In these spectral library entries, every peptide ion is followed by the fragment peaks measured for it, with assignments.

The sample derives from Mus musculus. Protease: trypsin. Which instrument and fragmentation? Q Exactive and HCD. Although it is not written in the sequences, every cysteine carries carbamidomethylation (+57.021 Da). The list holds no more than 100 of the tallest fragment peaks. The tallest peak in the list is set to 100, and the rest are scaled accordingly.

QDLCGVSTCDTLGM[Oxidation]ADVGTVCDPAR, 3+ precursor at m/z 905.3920
1. (133.043,9) <C(cam) immonium>
2. (138.068,4)
3. (159.077,5) <int(GT)>
4. (175.119,6) <y1>
5. (177.365,4)
6. (205.065,8) <int(GM[Oxidation])>
7. (218.938,5)
8. (220.879,5)
9. (244.092,10) <b2>
10. (343.208,50) <y3>
11. (352.216,5)
12. (357.177,9) <b3>
13. (391.127,12) <int(GM[Oxidation]AD)>
14. (458.238,13) <y4>
15. (466.199,7)
16. (472.182,6) <int(VCDP)>
17. (519.225,7)
18. (545.235,6)
19. (557.204,7) <b5-NH3>
20. (565.193,7)
21. (605.262,5)
22. (618.268,32) <y5>
23. (619.259,5)
24. (628.279,7)
25. (632.265,5)
26. (645.300,8) <a6>
27. (656.277,8)
28. (673.295,17) <b6>
29. (717.334,14) <y6>
30. (727.306,8)
31. (818.381,19) <y7>
32. (827.355,5)
33. (848.402,7)
34. (848.725,7)
35. (849.045,5)
36. (857.389,6) <y8-H2O>
37. (875.404,100) <y8>
38. (883.885,32)
39. (896.414,5)
40. (974.478,25) <y9>
41. (1068.390,6)
42. (1089.494,32) <y10>
43. (1091.484,6)
44. (1119.427,8)
45. (1160.534,23) <y11>
46. (1238.486,10)
47. (1364.592,20) <y13>
48. (1818.754,6)
49. (1980.638,5)
50. (2168.329,7)
Est. probability: 99%